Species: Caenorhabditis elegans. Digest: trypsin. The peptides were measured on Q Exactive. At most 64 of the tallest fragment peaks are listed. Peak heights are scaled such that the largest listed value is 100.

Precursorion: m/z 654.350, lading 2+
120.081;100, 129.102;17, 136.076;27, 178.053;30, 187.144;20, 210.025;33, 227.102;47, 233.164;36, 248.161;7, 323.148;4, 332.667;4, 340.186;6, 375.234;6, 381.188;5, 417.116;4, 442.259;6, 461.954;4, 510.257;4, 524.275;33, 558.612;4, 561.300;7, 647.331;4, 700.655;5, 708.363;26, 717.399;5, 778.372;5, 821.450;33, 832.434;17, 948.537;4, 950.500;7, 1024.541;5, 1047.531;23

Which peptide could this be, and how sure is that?
FLPEIFADSLR
Confidence in the match: almost certain
Other possibilities: none

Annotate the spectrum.
imm(F) 120.081 | internal PE 227.102 | a2 233.164 | y9++ 524.275 | y7 821.450 | y6 708.363 | y9 1047.531 | y8 950.500 | y5 561.300 | internal LPE 340.186 | y3 375.234

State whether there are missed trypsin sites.
None were missed.

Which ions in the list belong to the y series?
y3, y5, y6, y7, y8 and y9.

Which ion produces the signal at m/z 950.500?
Assignment for m/z 950.500: y8, i.e. the last 8 residues (EIFADSLR), charge 1+.

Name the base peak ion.
The peak at m/z 120.081 belongs to imm(F), i.e. the immonium ion of phenylalanine.